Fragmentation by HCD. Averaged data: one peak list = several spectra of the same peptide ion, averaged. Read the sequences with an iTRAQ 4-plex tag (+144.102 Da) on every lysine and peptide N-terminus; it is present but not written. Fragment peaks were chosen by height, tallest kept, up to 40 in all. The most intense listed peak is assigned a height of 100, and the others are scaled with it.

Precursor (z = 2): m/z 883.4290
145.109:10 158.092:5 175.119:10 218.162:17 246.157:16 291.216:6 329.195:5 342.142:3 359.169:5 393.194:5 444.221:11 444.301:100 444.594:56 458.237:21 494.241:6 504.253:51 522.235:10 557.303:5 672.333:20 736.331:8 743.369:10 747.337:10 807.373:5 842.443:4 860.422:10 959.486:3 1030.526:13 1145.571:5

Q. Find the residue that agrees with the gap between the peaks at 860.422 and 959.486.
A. Observed 99.064, residue mass 99.068, matched to valine (V).

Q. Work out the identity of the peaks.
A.
m/z 175.119: y1 +R
m/z 504.253: y5
m/z 747.337: y8 +GAD
m/z 860.422: y9 +I
m/z 959.486: y10 +V
m/z 1030.526: y11 +A
m/z 246.157: b1 +T
m/z 393.194: b2 +M(ox)
m/z 522.235: b3 +E
m/z 736.331: b5 +VD
m/z 807.373: b6 +A
m/z 158.092: y1-NH3
m/z 359.169: y3-NH3
m/z 329.195: b2-CH4SO
m/z 458.237: b3-CH4SO
m/z 557.303: b4-CH4SO
m/z 672.333: b5-CH4SO
m/z 743.369: b6-CH4SO
m/z 842.443: b7-CH4SO
m/z 218.162: a1
m/z 494.241: a3
m/z 145.109: intact tag

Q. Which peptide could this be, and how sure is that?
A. TM(ox)EVDAVIGADGANSR [very strong, 99%]

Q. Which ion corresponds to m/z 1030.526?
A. The ion at m/z 1030.526 is y11, corresponding to the last 11 residues (AVIGADGANSR), charge 1+.

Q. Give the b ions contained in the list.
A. b1, b2, b3, b5 and b6.

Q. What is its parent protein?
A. Geranylgeranyl diphosphate reductase, chloroplastic (CHLP, Q9CA67), residues 202 to 217.

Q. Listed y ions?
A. y1, y5, y8, y9, y10 and y11.